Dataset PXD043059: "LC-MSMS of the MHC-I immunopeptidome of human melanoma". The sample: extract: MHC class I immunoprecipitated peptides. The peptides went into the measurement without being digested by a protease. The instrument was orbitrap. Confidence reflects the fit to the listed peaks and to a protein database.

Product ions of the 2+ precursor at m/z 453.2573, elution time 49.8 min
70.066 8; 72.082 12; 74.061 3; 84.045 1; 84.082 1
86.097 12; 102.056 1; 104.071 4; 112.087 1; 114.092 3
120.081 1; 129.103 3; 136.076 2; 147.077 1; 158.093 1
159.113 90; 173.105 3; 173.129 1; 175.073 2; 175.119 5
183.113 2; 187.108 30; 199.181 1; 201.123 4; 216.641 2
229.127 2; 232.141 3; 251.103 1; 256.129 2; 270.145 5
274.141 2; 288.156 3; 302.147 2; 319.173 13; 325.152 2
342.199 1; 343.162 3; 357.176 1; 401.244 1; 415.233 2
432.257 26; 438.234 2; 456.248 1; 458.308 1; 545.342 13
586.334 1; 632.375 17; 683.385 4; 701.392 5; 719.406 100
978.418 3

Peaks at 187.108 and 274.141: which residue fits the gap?
Observed difference: 87.033. Matching residue: serine (S). Residue mass: 87.032.

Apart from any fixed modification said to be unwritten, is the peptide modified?
No, none to report.

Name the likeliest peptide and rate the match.
1. SVSSLISGR, high, 99%

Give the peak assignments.
72.082 immonium V
86.097 immonium L/I
112.087 immonium R-17
147.077 int. SS-28
158.093 y1-17
159.113 a2
173.129 int. SL-28
175.073 int. SS
175.119 y1
183.113 int. SL-18
187.108 b2
201.123 int. SL
232.141 y2
256.129 b3-18
270.145 int. SSL-18
274.141 b3
288.156 int. SSL
302.147 y3-17
319.173 y3
343.162 b4-18
401.244 int. SSLI
415.233 y4-17
432.257 y4
456.248 b5-18
545.342 y5
632.375 y6
701.392 y7-18
719.406 y7

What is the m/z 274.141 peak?
m/z 274.141 is assigned as b3, that is, the first 3 residues (SVS), charge 1+.

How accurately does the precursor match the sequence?
Calculated m/z: 453.2562; error: +2.5 ppm.

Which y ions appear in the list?
y1, y2, y3, y4, y5, y6 and y7.

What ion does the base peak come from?
m/z 719.406 corresponds to y7, i.e. the last 7 residues (SSLISGR), charge 1+.